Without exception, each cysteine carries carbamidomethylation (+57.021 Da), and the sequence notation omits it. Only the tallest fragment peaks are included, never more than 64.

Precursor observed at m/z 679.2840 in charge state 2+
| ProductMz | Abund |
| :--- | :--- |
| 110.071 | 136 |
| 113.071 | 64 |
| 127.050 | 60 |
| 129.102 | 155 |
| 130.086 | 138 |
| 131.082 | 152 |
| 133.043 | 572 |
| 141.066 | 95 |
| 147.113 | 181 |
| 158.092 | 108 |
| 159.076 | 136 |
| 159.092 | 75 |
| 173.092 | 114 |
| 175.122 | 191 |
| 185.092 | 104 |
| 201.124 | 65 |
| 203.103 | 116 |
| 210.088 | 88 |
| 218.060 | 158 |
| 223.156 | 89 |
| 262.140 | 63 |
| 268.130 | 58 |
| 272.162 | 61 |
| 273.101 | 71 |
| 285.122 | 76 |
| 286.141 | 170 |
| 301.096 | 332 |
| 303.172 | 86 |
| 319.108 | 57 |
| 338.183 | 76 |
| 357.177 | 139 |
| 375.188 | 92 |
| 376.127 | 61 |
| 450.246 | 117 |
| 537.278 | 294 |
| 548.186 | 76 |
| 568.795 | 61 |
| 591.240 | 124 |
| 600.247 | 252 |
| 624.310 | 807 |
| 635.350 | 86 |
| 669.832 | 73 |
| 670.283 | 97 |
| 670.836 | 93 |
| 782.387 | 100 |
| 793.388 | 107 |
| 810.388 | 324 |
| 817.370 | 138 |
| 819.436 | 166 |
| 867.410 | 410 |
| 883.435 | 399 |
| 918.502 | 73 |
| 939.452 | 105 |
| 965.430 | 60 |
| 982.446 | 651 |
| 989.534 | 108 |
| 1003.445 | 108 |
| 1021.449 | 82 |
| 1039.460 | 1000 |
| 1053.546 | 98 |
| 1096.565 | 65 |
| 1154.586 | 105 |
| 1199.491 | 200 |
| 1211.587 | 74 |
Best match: GTCGN[Deamidated]GWSSFQR [secure]
Calculated monoisotopic mass: 1356.5517 Da | Intensity explained: 58%
Fragment assignments: 450.25 y(3), 537.28 y(4), 624.31 y(5), 810.39 y(6), 867.41 y(7), 982.45 y(8), 1039.46 y(9), 1199.49 y(10), 600.25 y(10)^2+, 159.08 b(2), 319.11 b(3), 376.13 b(4), 158.09 y(1)-NH3, 1021.45 y(9)-H2O, 591.24 y(10)-H2O^2+, 141.07 b(2)-H2O, 301.10 b(3)-H2O, 131.08 a(2), 670.28 prec-H2O^2+, 218.06 internal CG, 133.04 C(cam) immonium, 159.09 W immonium

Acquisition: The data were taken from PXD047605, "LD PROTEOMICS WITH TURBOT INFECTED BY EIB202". In terms of species, the sample is from Scophthalmus maximus. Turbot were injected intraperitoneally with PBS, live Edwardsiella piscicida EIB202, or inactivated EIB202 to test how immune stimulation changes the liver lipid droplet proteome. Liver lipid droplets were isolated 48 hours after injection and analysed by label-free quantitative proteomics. Recorded for this sample: material: liver lipid droplets; time: 48 hours post-injection; treatment: PBS injection (control). Peptides were generated by digestion with trypsin. Fragmentation: HCD; instrument: Q Exactive HF.